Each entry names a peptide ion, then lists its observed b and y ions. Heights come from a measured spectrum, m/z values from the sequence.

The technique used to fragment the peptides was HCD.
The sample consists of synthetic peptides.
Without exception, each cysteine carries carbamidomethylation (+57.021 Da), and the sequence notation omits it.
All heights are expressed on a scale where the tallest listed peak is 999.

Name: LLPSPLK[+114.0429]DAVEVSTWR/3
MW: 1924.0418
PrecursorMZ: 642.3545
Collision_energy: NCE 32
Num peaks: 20
175.119 110 y1
227.175 240 b2
324.677 20 y5 2+
361.198 90 y2
438.732 20 y7 2+
462.246 150 y3
549.278 609 y4
639.359 90 b11 2+
648.346 559 y5
652.833 80 y10 2+
709.375 40 y11 2+
757.902 999 y12 2+
777.389 899 y6
801.418 150 y13 2+
849.944 659 y14 2+
876.457 240 y7
947.495 180 y8
1062.521 330 y9
1304.659 140 y10
1514.796 30 y12

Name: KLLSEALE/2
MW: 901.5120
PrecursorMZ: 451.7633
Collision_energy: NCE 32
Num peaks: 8
148.060 999 y1
242.186 40 b2
261.145 200 y2
355.270 130 b3
442.302 20 b4
571.345 200 b5
642.382 739 b6
755.466 170 b7

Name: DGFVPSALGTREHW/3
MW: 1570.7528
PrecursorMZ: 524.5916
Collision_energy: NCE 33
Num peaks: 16
173.056 70 b2
205.097 80 y1
320.124 639 b3
342.156 40 y2
419.193 30 b4
449.730 30 y7 2+
485.249 90 y8 2+
528.765 140 y9 2+
577.291 999 y10 2+
626.825 130 y11 2+
728.347 30 y5
785.369 170 y6
898.453 80 y7
969.490 80 y8
1056.522 100 y9
1153.575 10 y10

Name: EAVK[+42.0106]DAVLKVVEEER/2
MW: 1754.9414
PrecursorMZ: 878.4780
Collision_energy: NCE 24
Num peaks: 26
175.119 260 y1
201.087 110 b2
300.155 100 b3
304.162 529 y2
433.204 110 y3
470.261 210 b4
562.247 280 y4
585.288 230 b5
586.338 120 y10 2+
656.325 250 b6
661.315 460 y5
728.904 839 y12 2+
755.393 390 b7
760.384 649 y6
778.438 999 y13 2+
813.957 350 y14 2+
868.477 120 b8
888.479 619 y7
1001.563 859 y8
1095.641 220 b10
1100.631 410 y9
1171.668 669 y10
1194.709 170 b11
1286.695 559 y11
1452.794 220 b13
1456.801 300 y12

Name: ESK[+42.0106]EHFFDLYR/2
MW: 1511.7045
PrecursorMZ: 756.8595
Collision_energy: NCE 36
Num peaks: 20
175.119 380 y1
338.182 150 y2
387.187 170 b3
451.266 739 y3
499.248 250 y7 2+
516.230 30 b4
563.769 30 y8 2+
566.293 190 y4
648.822 120 y9 2+
653.289 130 b5
692.338 120 y10 2+
713.362 579 y5
800.357 80 b6
860.430 999 y6
947.426 10 b7
997.489 689 y7
1062.453 100 b8
1126.532 390 y8
1175.537 20 b9
1296.637 50 y9

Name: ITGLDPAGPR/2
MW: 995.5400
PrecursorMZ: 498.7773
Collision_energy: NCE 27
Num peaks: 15
215.139 539 b2
249.145 50 y5 2+
272.160 130 b3
306.659 20 y6 2+
329.193 40 y3
385.245 40 b4
391.711 10 y8 2+
400.230 20 y4
442.235 210 y9 2+
497.283 829 y5
500.271 100 b5
612.310 350 y6
725.394 80 y7
782.416 999 y8
883.463 400 y9

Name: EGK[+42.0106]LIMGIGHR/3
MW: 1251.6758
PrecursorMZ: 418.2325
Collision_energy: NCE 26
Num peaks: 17
175.119 150 y1
185.103 20 y3 2+
241.645 40 y4 2+
270.156 160 y5 2+
312.178 40 y2
335.676 330 y6 2+
357.177 110 b3
369.199 749 y3
392.218 200 y7 2+
448.760 110 y8 2+
470.261 100 b4
482.283 160 y4
539.305 999 y5
562.324 30 y10 2+
583.345 80 b5
670.345 559 y6
783.429 40 y7

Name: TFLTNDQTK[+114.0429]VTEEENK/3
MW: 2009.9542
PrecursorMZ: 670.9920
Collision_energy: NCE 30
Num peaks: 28
147.113 90 y1
249.123 999 b2
261.156 350 y2
362.207 120 b3
375.169 20 y6 2+
390.198 120 y3
463.255 40 b4
519.241 280 y4
545.772 80 y8 2+
582.288 20 b9 2+
596.296 100 y9 2+
648.284 280 y5
660.326 40 y10 2+
692.325 20 b6
717.839 200 y11 2+
749.331 989 y6
774.860 290 y12 2+
820.384 20 b7
825.384 579 y13 2+
848.400 679 y7
881.926 649 y14 2+
921.431 40 b8
955.461 40 y15 2+
1090.537 240 y8
1191.585 230 y9
1319.644 60 y10
1434.671 50 y11
1548.714 20 y12

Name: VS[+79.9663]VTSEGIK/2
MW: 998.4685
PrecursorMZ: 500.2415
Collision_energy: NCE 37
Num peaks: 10
147.113 490 y1
260.197 180 y2
267.074 90 b2
317.218 729 y3
446.261 240 y4
533.293 519 y5
554.222 40 b5
634.341 999 y6
733.409 180 y7
900.407 30 y8

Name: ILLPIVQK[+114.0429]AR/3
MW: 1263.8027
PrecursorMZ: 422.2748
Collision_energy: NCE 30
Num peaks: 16
175.119 90 y1
227.175 589 b2
246.156 160 y2
308.680 20 y4 2+
340.259 110 b3
358.214 50 y5 2+
414.756 20 y6 2+
437.312 190 b4
463.283 999 y7 2+
488.294 430 y3
519.825 180 y8 2+
550.396 80 b5
616.353 879 y4
715.421 899 y5
828.505 320 y6
925.558 270 y7